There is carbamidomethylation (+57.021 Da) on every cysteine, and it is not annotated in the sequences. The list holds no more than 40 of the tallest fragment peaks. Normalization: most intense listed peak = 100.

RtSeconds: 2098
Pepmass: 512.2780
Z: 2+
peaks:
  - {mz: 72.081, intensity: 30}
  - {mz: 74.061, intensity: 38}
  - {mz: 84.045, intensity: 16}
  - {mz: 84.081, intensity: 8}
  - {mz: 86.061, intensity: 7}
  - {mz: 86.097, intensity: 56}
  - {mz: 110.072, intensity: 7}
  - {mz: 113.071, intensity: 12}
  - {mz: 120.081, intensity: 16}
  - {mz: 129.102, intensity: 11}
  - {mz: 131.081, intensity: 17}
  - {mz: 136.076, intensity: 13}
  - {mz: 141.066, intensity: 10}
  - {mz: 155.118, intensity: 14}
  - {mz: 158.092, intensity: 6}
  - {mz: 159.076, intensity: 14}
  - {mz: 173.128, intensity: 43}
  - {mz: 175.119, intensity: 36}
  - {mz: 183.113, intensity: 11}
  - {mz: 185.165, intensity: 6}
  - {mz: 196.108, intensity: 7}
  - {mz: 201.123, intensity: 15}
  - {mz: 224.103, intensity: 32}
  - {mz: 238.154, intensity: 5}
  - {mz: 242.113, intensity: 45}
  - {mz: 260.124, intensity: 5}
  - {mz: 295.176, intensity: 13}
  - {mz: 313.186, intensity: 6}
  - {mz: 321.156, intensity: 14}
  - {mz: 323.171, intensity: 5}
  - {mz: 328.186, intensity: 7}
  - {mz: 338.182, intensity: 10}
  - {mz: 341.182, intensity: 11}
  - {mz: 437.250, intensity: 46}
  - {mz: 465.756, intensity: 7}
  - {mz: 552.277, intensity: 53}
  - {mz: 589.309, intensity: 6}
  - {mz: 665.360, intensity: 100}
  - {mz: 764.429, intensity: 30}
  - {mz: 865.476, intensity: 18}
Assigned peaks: 175.119 = y1 +R; 338.182 = y2 +Y; 437.250 = y3 +V; 552.277 = y4 +D; 665.360 = y5 +I; 764.429 = y6 +V; 865.476 = y7 +T; 159.076 = b2 +GT; 260.124 = b3 +T; 158.092 = y1-NH3; 321.156 = y2-NH3; 141.066 = b2-H2O; 242.113 = b3-H2O; 341.182 = b4-H2O; 131.081 = a2; 173.128 = TV-CO internal; 183.113 = TV-H2O internal; 201.123 = TV internal; 328.186 = VID internal; 72.081 = immonium V; 74.061 = immonium T; 86.097 = immonium L/I; 136.076 = immonium Y
Sequences that fit: {"GTTVIDVYR": "firm"}
Calculated monoisotopic mass: 1022.5397 Da | Explained intensity: 78% | Bonds covered: 7 of 8 | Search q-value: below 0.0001 | Observed mass: 1022.541 Da

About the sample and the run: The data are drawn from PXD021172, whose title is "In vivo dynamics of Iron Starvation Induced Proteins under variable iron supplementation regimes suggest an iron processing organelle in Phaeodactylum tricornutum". Derived from Phaeodactylum tricornutum. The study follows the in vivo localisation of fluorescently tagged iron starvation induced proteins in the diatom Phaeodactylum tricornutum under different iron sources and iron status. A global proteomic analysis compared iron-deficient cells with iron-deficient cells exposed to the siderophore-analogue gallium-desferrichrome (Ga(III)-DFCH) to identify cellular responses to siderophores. The proteins were cleaved with trypsin. For these measurements the instrument was Q Exactive Plus.